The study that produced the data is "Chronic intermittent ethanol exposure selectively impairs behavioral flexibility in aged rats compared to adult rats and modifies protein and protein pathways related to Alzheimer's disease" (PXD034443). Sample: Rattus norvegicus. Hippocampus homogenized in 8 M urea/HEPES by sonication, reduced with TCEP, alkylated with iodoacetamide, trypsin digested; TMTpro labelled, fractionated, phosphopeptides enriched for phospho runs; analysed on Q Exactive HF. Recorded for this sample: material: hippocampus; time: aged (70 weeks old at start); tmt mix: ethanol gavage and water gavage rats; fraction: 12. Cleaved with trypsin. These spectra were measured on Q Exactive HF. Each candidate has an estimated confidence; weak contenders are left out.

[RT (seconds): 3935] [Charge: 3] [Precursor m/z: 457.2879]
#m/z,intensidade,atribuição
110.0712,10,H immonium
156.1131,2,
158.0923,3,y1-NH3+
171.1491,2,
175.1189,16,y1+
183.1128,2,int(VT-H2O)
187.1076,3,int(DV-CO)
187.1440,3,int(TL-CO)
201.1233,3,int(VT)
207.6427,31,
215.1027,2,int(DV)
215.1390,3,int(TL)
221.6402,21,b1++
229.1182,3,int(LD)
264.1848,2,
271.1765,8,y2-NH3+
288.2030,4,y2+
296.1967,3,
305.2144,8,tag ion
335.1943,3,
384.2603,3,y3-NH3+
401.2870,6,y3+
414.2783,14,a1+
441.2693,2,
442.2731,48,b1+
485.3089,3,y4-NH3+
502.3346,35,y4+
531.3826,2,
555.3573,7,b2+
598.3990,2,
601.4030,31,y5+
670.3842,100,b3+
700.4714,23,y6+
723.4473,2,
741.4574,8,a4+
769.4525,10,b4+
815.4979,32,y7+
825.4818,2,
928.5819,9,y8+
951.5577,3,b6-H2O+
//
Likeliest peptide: [TMTpro]-HLDVVTLLR - 0.99
PTMs: a TMTpro tag on the N-terminus; Explained intensity: 89%; Cleavages seen: 8 of 8; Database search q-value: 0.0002